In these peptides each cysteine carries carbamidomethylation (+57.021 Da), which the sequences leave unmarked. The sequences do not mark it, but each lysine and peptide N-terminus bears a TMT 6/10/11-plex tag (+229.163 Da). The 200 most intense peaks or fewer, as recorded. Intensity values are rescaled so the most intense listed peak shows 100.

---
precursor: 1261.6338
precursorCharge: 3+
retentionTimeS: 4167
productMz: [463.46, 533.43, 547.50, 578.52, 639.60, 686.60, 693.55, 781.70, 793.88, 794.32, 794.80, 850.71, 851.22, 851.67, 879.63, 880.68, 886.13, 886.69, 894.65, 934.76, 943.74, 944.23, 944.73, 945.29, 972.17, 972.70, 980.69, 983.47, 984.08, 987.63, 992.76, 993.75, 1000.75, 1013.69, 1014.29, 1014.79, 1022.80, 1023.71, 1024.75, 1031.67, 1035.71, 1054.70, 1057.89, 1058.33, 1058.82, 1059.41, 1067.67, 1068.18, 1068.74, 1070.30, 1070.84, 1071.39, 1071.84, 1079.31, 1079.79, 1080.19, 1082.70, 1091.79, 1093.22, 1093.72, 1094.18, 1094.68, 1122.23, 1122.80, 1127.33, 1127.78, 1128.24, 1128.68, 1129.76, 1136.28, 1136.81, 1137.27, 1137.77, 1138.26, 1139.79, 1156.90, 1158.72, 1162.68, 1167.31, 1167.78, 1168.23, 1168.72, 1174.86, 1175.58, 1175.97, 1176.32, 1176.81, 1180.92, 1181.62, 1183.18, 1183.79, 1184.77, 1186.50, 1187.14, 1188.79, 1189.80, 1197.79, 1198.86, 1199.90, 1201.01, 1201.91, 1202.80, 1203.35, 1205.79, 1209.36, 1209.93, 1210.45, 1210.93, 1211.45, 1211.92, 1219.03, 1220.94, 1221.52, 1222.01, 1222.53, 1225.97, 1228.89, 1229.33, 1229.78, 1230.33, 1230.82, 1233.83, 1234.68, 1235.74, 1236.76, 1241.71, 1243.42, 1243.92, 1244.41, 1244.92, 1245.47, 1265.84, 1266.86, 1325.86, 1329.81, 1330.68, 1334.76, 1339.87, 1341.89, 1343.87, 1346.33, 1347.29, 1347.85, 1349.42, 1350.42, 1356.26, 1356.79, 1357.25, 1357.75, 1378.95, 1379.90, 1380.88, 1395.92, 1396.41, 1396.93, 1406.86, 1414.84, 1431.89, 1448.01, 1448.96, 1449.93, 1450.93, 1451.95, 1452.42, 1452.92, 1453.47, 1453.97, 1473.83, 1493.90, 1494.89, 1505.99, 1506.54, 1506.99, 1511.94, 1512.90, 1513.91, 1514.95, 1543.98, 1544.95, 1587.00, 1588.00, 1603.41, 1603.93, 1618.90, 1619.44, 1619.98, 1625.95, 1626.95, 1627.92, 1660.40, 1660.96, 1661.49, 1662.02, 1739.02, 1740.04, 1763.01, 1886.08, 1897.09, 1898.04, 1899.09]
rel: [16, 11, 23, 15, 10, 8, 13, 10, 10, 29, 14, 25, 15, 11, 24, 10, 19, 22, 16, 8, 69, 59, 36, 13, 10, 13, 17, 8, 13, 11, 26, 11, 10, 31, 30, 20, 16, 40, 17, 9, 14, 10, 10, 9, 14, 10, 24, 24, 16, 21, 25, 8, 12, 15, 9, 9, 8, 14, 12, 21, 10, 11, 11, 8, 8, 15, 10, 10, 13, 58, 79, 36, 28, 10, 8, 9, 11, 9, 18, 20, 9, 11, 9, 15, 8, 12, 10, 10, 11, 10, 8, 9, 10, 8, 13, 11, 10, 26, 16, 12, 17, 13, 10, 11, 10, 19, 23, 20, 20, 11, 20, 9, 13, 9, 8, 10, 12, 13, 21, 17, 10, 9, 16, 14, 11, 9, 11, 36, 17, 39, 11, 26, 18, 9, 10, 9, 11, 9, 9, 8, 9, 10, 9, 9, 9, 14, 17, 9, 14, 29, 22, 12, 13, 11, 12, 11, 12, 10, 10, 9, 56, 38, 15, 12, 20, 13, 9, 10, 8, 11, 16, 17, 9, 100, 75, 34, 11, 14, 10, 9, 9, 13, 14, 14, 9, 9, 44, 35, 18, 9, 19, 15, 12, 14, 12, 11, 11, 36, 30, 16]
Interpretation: TTDSFLEIELAHLAN(deam)GTLNPYCVLWDDSK picked at isotope +1
Confidence in the match: 75%
Also possible: TTDSFLEIELAHLAN(deam)GTLN(deam)PYCVLWDDSK - 10%; anything else - 15%
Deamidation and a 13C precursor both add about 1 Da.
Observed mass: 3781.880 Da (M+1 peak)
Ions assigned for the first candidate: 463.46 [y2] | 547.50 [b3] | 578.52 [y3] | 693.55 [y4] | 879.63 [y5] | 880.68 [y5 iso1] | 886.13 [b14^2+] | 894.65 [b6] | 943.74 [b15^2+] | 972.17 [b16^2+] | 992.76 [y6] | 993.75 [y6 iso1] | 1013.69 [b17-H2O^2+] | 1022.80 [b17^2+] | 1023.71 [b7] | 1024.75 [b7 iso1] | 1091.79 [y7] | 1136.28 [b19^2+] | 1136.81 [b8] | 1167.31 [y18^2+] | 1184.77 [b20^2+] | 1233.83 [y8-H2O] | 1265.84 [b9] | 1266.86 [b9 iso1] | 1346.33 [b22^2+] | 1378.95 [b10] | 1379.90 [b10 iso1] | 1395.92 [b23^2+] | 1414.84 [y9] | 1431.89 [b11-H2O] | 1449.93 [b11] | 1450.93 [b11 iso1] | 1452.42 [b24^2+] | 1493.90 [y10-H2O] | 1494.89 [y10-NH3] | 1511.94 [y10] | 1512.90 [y10 iso1] | 1587.00 [b12] | 1588.00 [b12 iso1] | 1625.95 [y11] | 1626.95 [y11 iso1] | 1739.02 [y12] | 1740.04 [y12 iso1] | 1886.08 [b15] | 1897.09 [y14] | 1898.04 [y14 iso1]

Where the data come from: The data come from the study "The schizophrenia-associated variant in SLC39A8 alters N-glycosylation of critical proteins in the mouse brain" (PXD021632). Proteins were cut into peptides with trypsin. Fragmentation by CID; spectra measured on Orbitrap Fusion Lumos. Fragment m/z values are accurate only to about 0.5.